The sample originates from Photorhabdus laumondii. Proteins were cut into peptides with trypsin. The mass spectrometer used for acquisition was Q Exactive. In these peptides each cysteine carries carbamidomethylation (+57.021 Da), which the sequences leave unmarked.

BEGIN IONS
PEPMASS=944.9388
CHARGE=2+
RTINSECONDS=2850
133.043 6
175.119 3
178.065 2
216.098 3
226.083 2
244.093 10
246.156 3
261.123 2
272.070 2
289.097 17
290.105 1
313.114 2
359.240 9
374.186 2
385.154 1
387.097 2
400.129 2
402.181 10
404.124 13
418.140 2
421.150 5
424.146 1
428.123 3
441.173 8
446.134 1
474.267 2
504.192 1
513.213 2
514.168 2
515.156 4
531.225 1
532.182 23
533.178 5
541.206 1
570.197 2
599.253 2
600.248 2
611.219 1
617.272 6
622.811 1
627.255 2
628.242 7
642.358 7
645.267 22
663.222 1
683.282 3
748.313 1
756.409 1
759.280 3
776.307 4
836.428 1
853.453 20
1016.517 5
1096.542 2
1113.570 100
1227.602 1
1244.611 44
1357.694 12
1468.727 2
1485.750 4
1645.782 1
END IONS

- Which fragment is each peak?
  175.119 [y_1 +R], 246.156 [y_2 +A], 359.240 [y_3 +I], 474.267 [y_4 +D], 642.358 [y_6 +PA], 853.453 [y_8 +PN], 1016.517 [y_9 +Y], 1113.570 [y_10 +P], 1244.611 [y_11 +M], 622.811 [y_11^2], 1357.694 [y_12 +I], 1485.750 [y_13 +Q], 1645.782 [y_14 +C], 244.093 [b_2 +NE], 404.124 [b_3 +C], 532.182 [b_4 +Q], 645.267 [b_5 +I], 776.307 [b_6 +M], 836.428 [y_8-NH3], 1096.542 [y_10-NH3], 1468.727 [y_13-NH3], 226.083 [b_2-H2O], 387.097 [b_3-NH3], 514.168 [b_4-H2O], 515.156 [b_4-NH3], 627.255 [b_5-H2O], 628.242 [b_5-NH3], 759.280 [b_6-NH3], 216.098 [a_2], 504.192 [a_4], 617.272 [a_5], 748.313 [a_6], 261.123 [int. PY], 289.097 [int. CQ], 400.129 [int. ECQ-H2O], 402.181 [int. CQI], 418.140 [int. ECQ], 531.225 [int. ECQI], 133.043 [imm C(cam)], 290.105 [int. CQ+i], 533.178 [b_4+i]

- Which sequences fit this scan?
  NECQIMPYPNPADIAR
Posterior probability: 99%

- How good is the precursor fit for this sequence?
  theoretical_mz=944.9377; error=+1.2 ppm.